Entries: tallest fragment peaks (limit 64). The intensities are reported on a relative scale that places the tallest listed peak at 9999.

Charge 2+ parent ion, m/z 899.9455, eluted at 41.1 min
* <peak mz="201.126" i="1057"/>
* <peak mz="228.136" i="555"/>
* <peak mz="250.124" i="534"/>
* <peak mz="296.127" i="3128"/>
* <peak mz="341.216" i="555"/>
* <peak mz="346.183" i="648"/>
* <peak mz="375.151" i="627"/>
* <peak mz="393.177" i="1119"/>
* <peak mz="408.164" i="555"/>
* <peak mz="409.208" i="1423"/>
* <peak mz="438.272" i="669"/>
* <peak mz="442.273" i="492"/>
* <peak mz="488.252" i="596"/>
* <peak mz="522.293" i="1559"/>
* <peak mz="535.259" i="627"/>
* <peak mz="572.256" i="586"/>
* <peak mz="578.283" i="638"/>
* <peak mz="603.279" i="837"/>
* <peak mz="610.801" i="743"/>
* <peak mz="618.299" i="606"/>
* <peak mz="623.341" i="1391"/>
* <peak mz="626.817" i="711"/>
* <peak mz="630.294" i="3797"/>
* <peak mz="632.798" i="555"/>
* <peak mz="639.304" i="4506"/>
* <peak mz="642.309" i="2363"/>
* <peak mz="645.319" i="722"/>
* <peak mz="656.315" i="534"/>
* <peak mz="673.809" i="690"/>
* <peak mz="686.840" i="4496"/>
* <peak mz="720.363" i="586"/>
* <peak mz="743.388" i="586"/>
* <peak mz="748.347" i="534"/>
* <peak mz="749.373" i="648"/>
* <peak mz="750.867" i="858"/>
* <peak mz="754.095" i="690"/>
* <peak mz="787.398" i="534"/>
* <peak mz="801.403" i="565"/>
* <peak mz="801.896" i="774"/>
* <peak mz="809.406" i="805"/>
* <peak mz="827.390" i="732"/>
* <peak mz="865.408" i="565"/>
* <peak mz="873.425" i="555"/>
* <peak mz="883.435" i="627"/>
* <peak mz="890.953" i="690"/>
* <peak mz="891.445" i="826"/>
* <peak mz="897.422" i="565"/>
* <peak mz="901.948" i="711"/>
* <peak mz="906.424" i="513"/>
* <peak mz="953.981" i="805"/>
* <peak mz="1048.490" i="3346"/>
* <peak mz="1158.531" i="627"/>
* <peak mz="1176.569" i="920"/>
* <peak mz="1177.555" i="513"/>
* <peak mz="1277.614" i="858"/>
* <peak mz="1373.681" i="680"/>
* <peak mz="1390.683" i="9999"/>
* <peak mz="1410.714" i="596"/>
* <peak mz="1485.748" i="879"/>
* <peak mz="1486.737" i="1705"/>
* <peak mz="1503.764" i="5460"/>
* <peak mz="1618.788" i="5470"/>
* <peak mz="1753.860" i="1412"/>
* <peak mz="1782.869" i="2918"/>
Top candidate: VENALDKDYQTILNY, probability 0.99
Modified residues: none
Share of listed intensity explained: 63%
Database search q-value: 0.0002
From protein: Vitamin B12 receptor (CCNA_01826, A0A0H3C7I0)
Observed mass: 1797.876 Da
Order not shown by the fragments: V1-D6, K7-Y9
Labelled peaks:
201.13	a2
228.14	internal LN
296.13	y2
341.22	internal ILN
393.18	internal YQT
409.21	y3
522.29	y4
623.34	y5
630.29	b11-H2O++
639.30	b11++
642.31	b6
686.84	b12-H2O++
720.36	y12-NH3++
743.39	b13-H2O++
809.41	b14++
890.95	precursor-H2O++
891.45	precursor-NH3++
897.42	y7-NH3
1048.49	b9
1158.53	b10-H2O
1176.57	b10
1277.61	b11
1373.68	b12-NH3
1390.68	b12
1485.75	b13-H2O
1486.74	b13-NH3
1503.76	b13

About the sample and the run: The analysed material came from Caulobacter vibrioides NA1000. Cleaved with trypsin. Mass spectrometer used: timsTOF Pro.